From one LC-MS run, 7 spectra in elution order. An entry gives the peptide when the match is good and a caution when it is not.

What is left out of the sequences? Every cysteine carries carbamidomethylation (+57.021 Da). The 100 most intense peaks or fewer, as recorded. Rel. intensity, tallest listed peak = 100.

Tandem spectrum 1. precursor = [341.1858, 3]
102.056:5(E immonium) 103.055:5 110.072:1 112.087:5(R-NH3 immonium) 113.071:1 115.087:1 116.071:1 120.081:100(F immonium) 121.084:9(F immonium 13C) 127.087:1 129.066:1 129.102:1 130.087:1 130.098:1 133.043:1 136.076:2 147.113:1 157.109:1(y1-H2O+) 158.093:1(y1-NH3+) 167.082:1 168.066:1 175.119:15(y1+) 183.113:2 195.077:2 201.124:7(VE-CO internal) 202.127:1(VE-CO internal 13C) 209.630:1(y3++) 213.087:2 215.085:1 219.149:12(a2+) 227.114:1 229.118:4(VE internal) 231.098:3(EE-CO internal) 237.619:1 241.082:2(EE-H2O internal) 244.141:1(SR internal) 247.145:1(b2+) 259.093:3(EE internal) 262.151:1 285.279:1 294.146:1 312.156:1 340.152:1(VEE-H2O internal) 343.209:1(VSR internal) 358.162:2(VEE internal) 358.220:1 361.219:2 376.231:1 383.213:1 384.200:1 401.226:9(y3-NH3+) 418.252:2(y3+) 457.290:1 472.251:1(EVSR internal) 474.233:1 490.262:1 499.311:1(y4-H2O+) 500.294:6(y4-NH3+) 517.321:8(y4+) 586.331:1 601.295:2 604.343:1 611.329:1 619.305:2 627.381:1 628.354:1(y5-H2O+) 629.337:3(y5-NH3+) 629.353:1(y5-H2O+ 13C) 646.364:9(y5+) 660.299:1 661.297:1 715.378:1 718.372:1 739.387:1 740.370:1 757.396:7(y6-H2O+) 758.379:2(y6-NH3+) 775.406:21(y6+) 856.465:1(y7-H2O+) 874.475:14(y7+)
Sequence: FVEEVSRR
Posterior probability: 99%

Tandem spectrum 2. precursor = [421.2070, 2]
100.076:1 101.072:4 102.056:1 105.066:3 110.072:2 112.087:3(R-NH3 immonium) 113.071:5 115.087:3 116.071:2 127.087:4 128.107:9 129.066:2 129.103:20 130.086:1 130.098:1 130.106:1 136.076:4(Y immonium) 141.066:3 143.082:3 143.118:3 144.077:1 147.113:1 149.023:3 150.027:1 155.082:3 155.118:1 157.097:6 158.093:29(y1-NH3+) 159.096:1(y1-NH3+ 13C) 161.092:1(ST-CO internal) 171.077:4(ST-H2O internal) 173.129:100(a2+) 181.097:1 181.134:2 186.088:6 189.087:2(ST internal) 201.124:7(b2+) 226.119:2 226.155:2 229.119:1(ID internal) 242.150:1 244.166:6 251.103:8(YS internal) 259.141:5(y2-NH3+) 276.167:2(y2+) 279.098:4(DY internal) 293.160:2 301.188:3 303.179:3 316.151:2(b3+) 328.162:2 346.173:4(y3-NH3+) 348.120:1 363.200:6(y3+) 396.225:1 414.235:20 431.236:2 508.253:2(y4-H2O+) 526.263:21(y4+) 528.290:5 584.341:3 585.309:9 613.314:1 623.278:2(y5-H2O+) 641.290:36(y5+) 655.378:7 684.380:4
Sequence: SIDYSTR
Posterior probability: 90%
Probable second peptide in the scan: GVVGPQGAR, charge 2, m/z 420.74; its peaks: b2+ 157.10, y3+ 303.18, y4+ 431.24, y5+ 528.29, y6+ 585.31, y7+ 684.38

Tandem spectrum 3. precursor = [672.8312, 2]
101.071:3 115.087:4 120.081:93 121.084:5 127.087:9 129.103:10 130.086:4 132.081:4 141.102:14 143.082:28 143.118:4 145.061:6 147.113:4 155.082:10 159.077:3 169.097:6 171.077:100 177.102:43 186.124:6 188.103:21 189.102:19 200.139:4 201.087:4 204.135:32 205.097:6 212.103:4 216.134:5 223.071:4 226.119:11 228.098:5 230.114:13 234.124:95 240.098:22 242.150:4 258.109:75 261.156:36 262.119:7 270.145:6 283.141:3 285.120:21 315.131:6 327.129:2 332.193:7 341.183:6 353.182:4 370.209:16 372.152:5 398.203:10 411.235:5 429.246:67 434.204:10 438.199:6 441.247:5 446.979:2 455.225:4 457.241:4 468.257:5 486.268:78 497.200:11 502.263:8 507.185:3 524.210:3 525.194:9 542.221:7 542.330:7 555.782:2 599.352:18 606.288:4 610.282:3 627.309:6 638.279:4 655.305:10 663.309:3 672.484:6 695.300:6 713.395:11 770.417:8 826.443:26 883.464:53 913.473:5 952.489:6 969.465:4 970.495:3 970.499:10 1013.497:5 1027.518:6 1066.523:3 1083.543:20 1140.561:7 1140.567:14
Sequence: no confident match

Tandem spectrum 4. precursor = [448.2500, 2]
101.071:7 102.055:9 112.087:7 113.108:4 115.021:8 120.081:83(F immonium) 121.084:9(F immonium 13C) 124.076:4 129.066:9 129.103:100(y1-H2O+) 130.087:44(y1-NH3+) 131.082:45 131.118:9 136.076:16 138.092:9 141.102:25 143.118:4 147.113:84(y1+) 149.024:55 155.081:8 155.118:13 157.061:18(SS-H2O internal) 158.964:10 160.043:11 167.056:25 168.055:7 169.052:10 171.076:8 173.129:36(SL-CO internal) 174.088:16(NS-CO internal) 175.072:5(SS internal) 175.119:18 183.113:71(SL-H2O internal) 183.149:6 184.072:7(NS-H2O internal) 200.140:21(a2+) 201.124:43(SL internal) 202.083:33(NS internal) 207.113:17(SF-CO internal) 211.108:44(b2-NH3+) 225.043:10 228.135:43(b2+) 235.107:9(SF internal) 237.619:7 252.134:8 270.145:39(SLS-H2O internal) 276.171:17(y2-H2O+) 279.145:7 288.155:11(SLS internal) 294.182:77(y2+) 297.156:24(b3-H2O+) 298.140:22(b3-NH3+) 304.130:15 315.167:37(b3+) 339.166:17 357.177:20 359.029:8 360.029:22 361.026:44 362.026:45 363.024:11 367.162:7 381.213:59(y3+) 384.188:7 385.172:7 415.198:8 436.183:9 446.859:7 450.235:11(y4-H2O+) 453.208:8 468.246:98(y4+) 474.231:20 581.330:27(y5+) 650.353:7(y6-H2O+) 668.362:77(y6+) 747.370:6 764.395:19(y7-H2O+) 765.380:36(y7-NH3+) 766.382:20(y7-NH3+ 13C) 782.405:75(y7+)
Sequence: INSLSSFK
Posterior probability: 99%

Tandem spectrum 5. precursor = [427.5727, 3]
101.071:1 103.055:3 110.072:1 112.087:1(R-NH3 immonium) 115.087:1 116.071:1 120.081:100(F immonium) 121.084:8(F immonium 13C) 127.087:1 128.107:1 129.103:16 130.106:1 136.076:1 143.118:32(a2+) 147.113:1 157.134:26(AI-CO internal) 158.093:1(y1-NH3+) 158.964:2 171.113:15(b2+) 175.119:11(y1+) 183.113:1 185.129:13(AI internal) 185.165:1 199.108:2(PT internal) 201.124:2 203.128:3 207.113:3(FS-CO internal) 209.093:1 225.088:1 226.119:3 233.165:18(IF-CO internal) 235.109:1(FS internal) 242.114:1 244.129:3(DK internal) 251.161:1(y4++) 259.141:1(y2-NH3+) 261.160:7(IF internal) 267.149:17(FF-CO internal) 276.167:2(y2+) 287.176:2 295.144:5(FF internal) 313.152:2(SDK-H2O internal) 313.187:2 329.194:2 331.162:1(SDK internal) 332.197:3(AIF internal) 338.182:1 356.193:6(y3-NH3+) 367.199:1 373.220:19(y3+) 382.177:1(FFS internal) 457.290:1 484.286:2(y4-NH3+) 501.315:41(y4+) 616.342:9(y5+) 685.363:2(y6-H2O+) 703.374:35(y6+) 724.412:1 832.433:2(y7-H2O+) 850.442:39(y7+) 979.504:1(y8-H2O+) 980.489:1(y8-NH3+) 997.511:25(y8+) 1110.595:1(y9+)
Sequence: VAIFFSDKPTR
Posterior probability: 99%

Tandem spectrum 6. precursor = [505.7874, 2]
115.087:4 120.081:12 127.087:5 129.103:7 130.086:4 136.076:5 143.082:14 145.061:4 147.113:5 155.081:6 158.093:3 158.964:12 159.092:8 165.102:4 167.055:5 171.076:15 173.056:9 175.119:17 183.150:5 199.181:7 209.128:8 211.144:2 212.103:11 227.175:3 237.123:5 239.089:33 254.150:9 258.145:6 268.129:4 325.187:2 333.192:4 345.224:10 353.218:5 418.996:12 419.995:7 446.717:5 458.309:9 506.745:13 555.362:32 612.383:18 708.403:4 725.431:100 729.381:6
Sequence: no confident match

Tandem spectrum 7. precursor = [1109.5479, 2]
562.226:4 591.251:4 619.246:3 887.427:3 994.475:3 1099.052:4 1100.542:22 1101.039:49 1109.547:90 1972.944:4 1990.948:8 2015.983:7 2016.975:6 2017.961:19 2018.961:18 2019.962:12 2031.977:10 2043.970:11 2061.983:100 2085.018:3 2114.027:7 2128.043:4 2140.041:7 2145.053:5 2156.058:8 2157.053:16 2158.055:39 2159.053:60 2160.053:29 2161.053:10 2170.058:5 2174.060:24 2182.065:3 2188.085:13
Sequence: unassigned

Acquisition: Organism(s): Equus caballus. The sample: material: superficial digital flexor tendon interfascicular matrix; time: 1-2 years. Enzymatic digestion was performed using trypsin. Spectra from Q Exactive.